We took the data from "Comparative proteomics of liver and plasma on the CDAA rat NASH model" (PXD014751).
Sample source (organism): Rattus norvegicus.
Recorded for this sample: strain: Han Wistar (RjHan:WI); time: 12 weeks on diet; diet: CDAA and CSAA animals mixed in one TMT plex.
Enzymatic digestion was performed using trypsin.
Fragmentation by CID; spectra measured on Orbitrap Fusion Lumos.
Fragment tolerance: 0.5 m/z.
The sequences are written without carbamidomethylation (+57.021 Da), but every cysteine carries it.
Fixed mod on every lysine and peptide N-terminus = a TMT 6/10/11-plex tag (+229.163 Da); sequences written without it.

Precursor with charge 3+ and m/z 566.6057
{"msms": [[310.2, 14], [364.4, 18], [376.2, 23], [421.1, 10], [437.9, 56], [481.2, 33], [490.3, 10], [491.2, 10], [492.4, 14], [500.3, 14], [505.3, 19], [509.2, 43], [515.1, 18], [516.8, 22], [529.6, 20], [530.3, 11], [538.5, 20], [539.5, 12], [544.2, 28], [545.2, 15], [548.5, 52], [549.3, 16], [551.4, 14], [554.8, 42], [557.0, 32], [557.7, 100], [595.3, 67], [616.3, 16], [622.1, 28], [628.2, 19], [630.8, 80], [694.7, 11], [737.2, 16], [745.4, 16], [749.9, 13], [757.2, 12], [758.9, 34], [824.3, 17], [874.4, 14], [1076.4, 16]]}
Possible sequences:
  VDATEESDLAQQY, 99%
Modified residues: only the fixed ones
Precursor mass error: -2.5 ppm
Explained intensity: 52%
Backbone bonds with an ion: 10 of 12
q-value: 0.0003
Protein: Protein disulfide-isomerase (P4hb, P04785)
Residues: 84-96
Marked peaks:
y2: 310.2
y3-17: 421.1
b6^2+ or y3: 437.9
b7^2+: 481.2
y4-18: 491.2
y4: 509.2
b3: 515.1
b8-18^2+: 529.6
b9^2+: 595.3
b4: 616.3
y5: 622.1
b10^2+: 630.8
b11^2+: 694.7
y6: 737.2
b5: 745.4
b12-18^2+: 749.9
b12^2+: 758.9
y7: 824.3
b6: 874.4
b8: 1076.4